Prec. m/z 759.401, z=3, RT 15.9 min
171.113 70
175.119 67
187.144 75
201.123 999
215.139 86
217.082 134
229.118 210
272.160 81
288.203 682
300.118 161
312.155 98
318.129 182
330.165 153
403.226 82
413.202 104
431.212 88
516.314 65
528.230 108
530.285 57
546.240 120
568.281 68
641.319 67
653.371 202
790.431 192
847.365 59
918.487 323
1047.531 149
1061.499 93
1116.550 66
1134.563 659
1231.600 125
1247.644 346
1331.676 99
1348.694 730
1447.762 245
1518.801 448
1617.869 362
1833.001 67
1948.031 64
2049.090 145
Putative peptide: DITDTLVAVTISEGAHHLDLR 0.98
Modifications: none | Formula: C98H162N28O34 | Precursor neutral mass: 2275.181 Da | Order not fixed by the main ion series: D1-I2, D4-T5, G14-A15
Assignments: 171.113 int(VA); 175.119 y1; 187.144 int(IT-CO); 201.123 a2; 215.139 int(IT); 217.082 int(TD); 229.118 b2; 272.160 int(AVT); 288.203 y2; 300.118 int(TDT-H2O); 312.155 b3-H2O; 318.129 int(TDT); 330.165 b3; 403.226 y3; 431.212 int(ITDT); 516.314 y4; 528.230 b5-H2O; 546.240 b5; 641.319 b6-H2O; 653.371 y5; 790.431 y6; 918.487 y8; 1047.531 y9; 1116.550 y10-H2O; 1134.563 y10; 1247.644 y11; 1331.676 y12-NH3; 1348.694 y12; 1447.762 y13; 1518.801 y14; 1617.869 y15

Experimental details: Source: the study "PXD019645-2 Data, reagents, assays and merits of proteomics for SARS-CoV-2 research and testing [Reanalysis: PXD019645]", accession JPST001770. Cleaved with trypsin. Tandem mass spectra were obtained on Orbitrap Fusion Lumos.